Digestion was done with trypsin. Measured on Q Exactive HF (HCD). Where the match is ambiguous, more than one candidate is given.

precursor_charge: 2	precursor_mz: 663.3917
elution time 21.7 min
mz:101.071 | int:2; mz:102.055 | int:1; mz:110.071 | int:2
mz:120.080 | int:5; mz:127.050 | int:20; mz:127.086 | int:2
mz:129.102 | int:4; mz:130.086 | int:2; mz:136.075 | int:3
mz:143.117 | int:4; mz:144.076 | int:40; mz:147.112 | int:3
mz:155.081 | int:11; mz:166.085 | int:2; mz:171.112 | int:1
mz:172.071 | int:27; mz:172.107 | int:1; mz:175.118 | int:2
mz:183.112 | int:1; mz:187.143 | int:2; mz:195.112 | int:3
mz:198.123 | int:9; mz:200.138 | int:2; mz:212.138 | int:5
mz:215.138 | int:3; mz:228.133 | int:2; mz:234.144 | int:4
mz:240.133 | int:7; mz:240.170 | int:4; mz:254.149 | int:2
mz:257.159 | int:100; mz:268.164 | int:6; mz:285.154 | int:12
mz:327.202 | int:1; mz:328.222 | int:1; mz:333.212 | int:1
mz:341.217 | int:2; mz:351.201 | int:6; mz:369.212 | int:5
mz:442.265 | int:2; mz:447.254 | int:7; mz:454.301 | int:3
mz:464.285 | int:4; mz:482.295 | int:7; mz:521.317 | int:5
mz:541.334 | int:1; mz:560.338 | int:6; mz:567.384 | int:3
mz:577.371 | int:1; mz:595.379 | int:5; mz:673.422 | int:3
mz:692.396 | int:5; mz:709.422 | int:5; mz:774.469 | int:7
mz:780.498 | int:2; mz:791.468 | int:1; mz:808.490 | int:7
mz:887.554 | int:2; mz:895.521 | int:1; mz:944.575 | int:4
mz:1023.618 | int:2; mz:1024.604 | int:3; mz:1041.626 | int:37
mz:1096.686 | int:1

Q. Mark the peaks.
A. 257.159 -> a2 | 144.076 -> a1 | 1041.626 -> y10 | 172.071 -> b1 | 285.154 -> b2 | 155.081 -> int PG | 447.254 -> y4 | 482.295 -> int PGITL | 774.469 -> y7 | 268.164 -> int IPG | 560.338 -> y5 | 369.212 -> int PGIT | 595.379 -> int PGITLL | 521.317 -> y10 2+ | 143.117 -> int GI-CO | 944.575 -> y9 | 234.144 -> y2 | 129.102 -> y1-H2O | 673.422 -> y6 | 215.138 -> int IT | 1024.604 -> y10-NH3 | 147.112 -> y1 | 228.133 -> int LN | 200.138 -> int LN-CO | 187.143 -> int IT-CO | 1023.618 -> y10-H2O | 341.217 -> int LLN | 130.086 -> y1-NH3 | 887.554 -> y8 | 127.086 -> int PG-CO | 442.265 -> int TLLN | 333.212 -> y3 | 171.112 -> int GI | 327.202 -> int LNV | 328.222 -> int ITL

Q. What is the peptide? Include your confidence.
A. (cam)-NIPGITLLNVSK (90%)

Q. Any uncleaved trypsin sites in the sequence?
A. No missed cleavages.

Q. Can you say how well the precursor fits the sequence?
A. The theoretical value, m/z 663.3930, yields a relative error of -2.0 ppm.